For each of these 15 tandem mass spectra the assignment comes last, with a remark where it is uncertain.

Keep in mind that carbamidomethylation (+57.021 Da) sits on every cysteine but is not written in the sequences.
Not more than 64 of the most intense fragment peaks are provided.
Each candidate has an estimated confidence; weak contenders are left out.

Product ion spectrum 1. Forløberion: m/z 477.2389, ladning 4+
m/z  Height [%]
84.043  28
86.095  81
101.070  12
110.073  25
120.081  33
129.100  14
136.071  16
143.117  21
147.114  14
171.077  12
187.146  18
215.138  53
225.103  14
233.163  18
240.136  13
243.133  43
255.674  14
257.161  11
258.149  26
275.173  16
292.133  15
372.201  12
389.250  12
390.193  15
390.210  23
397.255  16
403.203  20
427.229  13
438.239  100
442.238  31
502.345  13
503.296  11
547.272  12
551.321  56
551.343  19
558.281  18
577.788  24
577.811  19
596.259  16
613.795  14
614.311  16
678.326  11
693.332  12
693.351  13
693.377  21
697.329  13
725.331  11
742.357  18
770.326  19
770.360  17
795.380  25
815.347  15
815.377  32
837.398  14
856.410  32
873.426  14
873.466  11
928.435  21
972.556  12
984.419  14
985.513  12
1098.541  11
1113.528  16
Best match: IEFLQSHENQEIYQK (99%)
Assignments:
86.10,imm. L/I
110.07,imm. H
120.08,imm. F
147.11,y1
215.14,a2
243.13,b2
257.16,y2-H2O
258.15,y2-NH3
275.17,y2
292.13,internal YQ
372.20,b3-H2O
390.21,b3
438.24,y3
503.30,b4
551.32,y4
613.80,b10++
614.31,b5-NH3
678.33,b11++
693.33,y11-H2O++
1098.54,b9

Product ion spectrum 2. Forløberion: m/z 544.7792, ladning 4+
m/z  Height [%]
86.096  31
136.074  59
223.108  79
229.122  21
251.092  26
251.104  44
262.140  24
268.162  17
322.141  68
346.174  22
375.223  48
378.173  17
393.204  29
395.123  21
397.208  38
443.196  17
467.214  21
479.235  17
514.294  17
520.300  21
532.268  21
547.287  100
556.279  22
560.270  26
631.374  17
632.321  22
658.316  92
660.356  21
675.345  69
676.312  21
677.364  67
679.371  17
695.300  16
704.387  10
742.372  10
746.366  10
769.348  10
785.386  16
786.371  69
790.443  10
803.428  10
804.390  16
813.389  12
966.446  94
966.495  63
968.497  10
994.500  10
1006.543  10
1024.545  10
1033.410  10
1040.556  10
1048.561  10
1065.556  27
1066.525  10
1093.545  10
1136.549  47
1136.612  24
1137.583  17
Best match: VSVLDYLSYAVYQQGDLDK (90%)
Assignments:
86.10,imm. L/I
136.07,imm. Y
262.14,y2
268.16,b3-H2O
322.14,internal SYA
375.22,y3
514.29,b5
560.27,y10-NH3++
658.32,y6-NH3
785.39,y7-H2O
786.37,y7-NH3
790.44,b7
966.45,y8
1093.55,b10-H2O
1136.55,y10

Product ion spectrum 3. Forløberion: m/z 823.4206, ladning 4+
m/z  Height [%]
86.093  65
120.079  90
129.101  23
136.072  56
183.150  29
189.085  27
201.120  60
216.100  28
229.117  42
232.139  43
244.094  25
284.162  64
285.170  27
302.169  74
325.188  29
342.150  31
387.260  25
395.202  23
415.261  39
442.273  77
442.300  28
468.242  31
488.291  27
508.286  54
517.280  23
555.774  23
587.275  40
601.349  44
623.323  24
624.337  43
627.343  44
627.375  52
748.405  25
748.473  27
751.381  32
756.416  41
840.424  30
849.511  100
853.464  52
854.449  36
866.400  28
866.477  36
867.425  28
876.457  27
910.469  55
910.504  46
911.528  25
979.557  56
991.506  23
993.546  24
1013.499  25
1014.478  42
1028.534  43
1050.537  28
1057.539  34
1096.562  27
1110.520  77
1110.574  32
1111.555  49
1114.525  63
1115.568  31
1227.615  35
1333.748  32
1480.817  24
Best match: STLITDGSTPINLFNTAFGLLGM[Oxidation]GPEGQPLGR (90%)
Assignments:
86.09,imm. L/I
120.08,imm. F
189.09,b2
232.14,y2
284.16,b3-H2O
302.17,b3
387.26,a4
415.26,b4
442.27,y4
627.34,y6
853.46,y8
910.47,y9
1114.53,y11
1227.62,y12

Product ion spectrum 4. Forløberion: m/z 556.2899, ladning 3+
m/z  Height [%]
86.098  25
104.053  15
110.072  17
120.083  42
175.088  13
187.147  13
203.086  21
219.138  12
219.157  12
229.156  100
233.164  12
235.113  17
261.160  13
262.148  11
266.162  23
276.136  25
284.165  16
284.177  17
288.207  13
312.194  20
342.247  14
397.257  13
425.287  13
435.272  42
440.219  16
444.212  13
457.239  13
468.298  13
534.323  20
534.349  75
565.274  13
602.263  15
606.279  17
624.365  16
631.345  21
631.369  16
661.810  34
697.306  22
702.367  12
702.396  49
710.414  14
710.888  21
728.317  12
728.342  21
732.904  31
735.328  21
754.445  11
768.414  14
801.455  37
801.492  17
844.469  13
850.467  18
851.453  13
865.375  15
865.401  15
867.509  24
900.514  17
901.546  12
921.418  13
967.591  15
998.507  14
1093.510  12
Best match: MAAGTSTFVVAYAIHK (99%)
Assignments:
86.10,imm. L/I
104.05,imm. M
110.07,imm. H
120.08,imm. F
175.09,a2
203.09,b2
266.16,y2-H2O
284.18,y2
397.26,y3
468.30,y4
602.26,b7-H2O
631.35,y5
702.40,y6
732.90,y14++
768.41,y15++
801.46,y7
900.51,y8

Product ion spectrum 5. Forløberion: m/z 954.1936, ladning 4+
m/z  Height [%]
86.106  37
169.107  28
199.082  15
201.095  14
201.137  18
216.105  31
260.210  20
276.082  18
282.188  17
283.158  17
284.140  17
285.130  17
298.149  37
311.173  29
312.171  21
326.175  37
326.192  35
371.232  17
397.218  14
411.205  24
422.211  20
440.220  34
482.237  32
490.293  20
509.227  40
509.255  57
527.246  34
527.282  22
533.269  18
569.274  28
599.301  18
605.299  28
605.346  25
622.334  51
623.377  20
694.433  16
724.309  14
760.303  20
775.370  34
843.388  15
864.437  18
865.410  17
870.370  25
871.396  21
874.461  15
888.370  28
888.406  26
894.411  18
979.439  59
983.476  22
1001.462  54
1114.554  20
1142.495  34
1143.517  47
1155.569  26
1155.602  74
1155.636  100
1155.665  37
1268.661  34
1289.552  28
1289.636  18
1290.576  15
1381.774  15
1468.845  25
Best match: QGLEAMEEILTSSEPLDPAEVGDLFYDCVDTEIK (60%)
Assignments:
371.23,y3-H2O
490.29,y4
870.37,b8-H2O
888.37,b8
979.44,y8
1001.46,b9
1114.55,b10
1142.50,y9
1289.55,y10

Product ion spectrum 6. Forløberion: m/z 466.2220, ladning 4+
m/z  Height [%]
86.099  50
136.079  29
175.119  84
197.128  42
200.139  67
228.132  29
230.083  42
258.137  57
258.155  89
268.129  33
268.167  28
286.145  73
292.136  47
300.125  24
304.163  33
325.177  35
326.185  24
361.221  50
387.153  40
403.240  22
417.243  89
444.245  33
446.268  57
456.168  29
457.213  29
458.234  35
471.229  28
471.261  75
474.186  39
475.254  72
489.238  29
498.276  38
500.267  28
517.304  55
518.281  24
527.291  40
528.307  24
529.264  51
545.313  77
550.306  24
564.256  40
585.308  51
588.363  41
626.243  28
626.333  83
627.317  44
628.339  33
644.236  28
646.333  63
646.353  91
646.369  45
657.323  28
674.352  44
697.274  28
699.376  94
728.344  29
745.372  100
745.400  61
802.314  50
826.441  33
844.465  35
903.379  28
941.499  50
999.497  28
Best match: SPSDSSTASTPVAEQIER (99%)
Assignments:
86.10,imm. L/I
175.12,y1
268.17,internal PVA
304.16,y2
387.15,b4
417.24,y3
456.17,b5-H2O
471.26,y8++
474.19,b5
527.29,y4-H2O
545.31,y4
657.32,y5-NH3
674.35,y5
728.34,y6-NH3
745.37,y6
802.31,b9-H2O
826.44,y7-H2O
844.47,y7
903.38,b10-H2O
941.50,y8

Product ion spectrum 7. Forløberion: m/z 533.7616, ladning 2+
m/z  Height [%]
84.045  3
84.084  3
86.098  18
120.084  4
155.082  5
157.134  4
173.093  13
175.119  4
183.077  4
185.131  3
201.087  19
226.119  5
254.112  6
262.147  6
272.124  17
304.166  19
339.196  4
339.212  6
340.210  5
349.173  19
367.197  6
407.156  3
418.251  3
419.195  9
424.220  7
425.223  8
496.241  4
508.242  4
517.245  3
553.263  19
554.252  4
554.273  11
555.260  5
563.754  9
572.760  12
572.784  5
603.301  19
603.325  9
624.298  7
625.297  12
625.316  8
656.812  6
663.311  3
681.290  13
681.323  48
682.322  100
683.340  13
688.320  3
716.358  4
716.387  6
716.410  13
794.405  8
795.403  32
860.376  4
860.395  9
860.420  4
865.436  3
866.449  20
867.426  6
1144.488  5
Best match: EAALGAGFSDK as its M+1 isotope (90%)
Assignments:
84.05,imm. E-H2O
86.10,imm. L/I
173.09,a2
183.08,b2-H2O
201.09,b2
254.11,b3-H2O
272.12,b3
349.17,y3
367.20,b4-H2O
407.16,internal GFSD
424.22,b5-H2O
496.24,y4
553.26,y5
624.30,y6
625.30,y6 M+1
663.31,y7-H2O
681.32,y7
682.32,y7 M+1
794.41,y8
795.40,y8 M+1
865.44,y9

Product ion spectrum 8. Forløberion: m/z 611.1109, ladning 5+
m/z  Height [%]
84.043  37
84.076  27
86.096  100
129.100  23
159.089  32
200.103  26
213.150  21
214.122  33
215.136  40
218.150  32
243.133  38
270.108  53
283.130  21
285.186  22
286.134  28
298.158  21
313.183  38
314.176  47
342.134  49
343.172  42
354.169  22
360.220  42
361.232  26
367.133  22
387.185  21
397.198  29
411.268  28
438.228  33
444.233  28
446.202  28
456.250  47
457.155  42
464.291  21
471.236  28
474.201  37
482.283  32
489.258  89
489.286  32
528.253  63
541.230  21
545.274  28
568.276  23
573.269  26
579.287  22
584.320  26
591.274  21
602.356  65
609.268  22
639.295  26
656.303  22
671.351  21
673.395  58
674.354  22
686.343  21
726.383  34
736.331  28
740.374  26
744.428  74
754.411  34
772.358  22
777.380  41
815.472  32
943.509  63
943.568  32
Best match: GTEWVDPEDPTVIAENELLGAAAAIEAAAK (90%)
Assignments:
86.10,imm. L/I
159.09,imm. W
200.10,internal GAA
218.15,y2
270.11,b3-H2O
342.13,internal DPE
360.22,y4
446.20,a4
457.16,internal DPED
474.20,b4
489.26,y5
545.27,a5
573.27,b5
602.36,y6
673.40,y7
744.43,y8
815.47,y9
943.51,y11

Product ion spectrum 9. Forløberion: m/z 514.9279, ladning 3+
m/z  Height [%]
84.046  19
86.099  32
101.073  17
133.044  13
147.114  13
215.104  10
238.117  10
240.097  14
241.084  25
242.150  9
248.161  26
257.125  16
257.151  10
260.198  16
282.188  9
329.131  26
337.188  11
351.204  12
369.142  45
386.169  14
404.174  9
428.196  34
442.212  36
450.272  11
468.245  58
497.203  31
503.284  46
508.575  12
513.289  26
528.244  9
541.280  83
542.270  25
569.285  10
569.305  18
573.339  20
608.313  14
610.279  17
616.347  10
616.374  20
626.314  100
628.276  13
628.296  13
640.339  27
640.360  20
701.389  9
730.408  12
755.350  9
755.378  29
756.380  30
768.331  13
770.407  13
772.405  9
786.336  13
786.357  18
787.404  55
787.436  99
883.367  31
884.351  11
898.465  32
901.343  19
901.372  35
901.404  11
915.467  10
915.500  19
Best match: EEQQLQGNINELK (99%)
Assignments:
84.05,imm. E-H2O
86.10,imm. L/I
147.11,y1
241.08,b2-H2O
260.20,y2
369.14,b3-H2O
386.17,internal EQQ
497.20,b4-H2O
503.28,y4
610.28,b5-H2O
616.37,y5
628.30,b5
730.41,y6
770.41,y7-NH3
787.44,y7
898.47,y8-NH3
915.50,y8

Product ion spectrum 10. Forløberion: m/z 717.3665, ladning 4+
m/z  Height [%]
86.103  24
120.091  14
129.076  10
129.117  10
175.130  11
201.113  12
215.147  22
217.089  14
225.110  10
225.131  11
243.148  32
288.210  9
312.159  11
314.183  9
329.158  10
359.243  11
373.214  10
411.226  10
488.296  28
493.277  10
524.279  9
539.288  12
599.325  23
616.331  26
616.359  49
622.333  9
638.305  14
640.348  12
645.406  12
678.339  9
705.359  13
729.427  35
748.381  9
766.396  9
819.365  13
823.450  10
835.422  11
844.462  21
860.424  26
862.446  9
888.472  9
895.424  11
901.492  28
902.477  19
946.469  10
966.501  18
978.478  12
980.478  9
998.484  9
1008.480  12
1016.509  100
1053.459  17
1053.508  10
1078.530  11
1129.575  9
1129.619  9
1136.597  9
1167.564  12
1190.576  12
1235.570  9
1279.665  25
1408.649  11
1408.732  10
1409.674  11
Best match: ELISADLEHSLAELSELDGDIQEALR (90%)
Assignments:
359.24,y3
599.33,y5-NH3
616.33,y5
729.43,y6
844.46,y7
860.42,b16-H2O++
998.48,y18++
1008.48,b9
1016.51,y9
1129.58,y10
1279.67,b12

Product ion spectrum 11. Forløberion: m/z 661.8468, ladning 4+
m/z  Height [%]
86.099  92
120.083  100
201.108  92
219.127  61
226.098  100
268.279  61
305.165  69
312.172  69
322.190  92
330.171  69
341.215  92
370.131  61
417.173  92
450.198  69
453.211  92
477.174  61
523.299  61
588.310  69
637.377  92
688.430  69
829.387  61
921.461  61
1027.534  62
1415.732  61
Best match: IHALITGPFDTPYEGGFFLFVFR (60%)
Assignments:
86.10,imm. L/I
120.08,imm. F
305.17,y2-NH3
322.19,b3
341.22,y5++
921.46,y15++

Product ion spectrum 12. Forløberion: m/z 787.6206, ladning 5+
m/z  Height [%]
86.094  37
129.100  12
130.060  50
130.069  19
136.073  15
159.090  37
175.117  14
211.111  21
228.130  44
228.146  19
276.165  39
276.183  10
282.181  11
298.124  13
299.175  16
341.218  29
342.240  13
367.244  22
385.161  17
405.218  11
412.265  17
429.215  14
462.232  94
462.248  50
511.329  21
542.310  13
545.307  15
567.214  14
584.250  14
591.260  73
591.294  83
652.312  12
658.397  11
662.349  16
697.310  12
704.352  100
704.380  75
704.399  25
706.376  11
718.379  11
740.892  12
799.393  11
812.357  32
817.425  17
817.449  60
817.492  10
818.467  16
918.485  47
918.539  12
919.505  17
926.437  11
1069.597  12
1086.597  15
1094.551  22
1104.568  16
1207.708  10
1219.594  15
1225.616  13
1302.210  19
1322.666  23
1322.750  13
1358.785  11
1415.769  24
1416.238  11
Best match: LNLAFVANLFNKYPALTKPENQDIDWTLLEGETR (90%)
Assignments:
86.09,imm. L/I
136.07,imm. Y
159.09,imm. W
175.12,y1
211.11,b2-NH3
228.13,b2
276.17,y2
282.18,internal PAL
341.22,b3
462.23,y4
658.40,b6
697.31,internal PENQDI
704.35,y6
817.45,y7
918.49,y8
1086.60,b10-NH3
1104.57,y9
1219.59,y10
1415.77,b25++
1416.24,y24++

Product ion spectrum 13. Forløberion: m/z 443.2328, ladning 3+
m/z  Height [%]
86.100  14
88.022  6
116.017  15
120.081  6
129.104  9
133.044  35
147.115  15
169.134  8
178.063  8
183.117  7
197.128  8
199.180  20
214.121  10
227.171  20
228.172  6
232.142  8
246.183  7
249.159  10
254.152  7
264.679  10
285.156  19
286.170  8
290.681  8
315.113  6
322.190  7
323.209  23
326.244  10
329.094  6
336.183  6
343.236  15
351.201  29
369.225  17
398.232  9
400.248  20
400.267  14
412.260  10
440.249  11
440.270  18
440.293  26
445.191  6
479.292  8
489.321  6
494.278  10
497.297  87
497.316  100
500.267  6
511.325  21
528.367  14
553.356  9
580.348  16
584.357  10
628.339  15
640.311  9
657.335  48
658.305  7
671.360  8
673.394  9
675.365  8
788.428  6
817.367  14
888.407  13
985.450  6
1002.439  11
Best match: ILVNACCPGPVK (99%)
Assignments:
129.10,y1-H2O
133.04,imm. C(cam)
147.12,y1
199.18,a2
227.17,b2
228.17,y2-H2O
246.18,y2
249.16,y5++
254.15,internal GPV
285.16,internal VNA
315.11,internal CPG
326.24,b3
343.24,y3
351.20,internal PGPV
400.25,y4
440.29,b4
497.32,y5
511.33,b5
640.31,y6-NH3
657.34,y6
671.36,b6
817.37,y7
888.41,y8
985.45,b9
1002.44,y9

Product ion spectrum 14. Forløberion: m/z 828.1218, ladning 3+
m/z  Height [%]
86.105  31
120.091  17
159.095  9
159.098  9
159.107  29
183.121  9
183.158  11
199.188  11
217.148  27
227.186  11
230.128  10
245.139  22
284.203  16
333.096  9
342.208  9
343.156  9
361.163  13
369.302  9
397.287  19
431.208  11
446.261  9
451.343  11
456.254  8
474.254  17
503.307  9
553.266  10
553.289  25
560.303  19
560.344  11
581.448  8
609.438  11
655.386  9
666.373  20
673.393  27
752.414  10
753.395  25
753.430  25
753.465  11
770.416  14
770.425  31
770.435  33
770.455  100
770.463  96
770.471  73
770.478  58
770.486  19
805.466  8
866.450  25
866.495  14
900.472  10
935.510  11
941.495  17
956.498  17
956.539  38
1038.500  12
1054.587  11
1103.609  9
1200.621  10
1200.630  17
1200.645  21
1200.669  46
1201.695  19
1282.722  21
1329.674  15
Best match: LLLGLVGDCLVEPFWPLGTGVAR (90%)
Assignments:
159.10,imm. W
397.29,b4
431.21,internal PFW
609.44,b6
655.39,y7-H2O
673.39,y7
753.43,y8-NH3
770.46,y8
941.50,b9
956.54,y9
1054.59,b10
1103.61,y10
1200.65,y11
1282.72,b12
1329.67,y12

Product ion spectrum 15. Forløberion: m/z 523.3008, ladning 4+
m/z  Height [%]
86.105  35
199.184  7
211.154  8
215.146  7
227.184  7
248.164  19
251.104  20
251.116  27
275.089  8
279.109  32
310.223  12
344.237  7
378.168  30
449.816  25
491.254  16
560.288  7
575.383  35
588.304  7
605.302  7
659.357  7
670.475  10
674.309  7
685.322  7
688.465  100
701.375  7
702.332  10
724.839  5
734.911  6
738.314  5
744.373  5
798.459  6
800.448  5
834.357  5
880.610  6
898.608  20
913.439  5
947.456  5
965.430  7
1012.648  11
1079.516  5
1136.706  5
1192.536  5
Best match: DYVLNCSILNPLLTLLTK (99%)
Assignments:
248.16,y2
251.10,a2
378.17,b3
491.25,b4
575.38,y5
605.30,b5
688.47,y6
800.45,y14++
834.36,b7-H2O
880.61,y8-H2O
898.61,y8
965.43,b8
1012.65,y9

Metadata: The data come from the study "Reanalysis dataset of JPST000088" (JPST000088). Material from Homo sapiens was analysed. The peptides come from proteins digested with trypsin. Measurements were performed with TripleTOF 5600 as the instrument.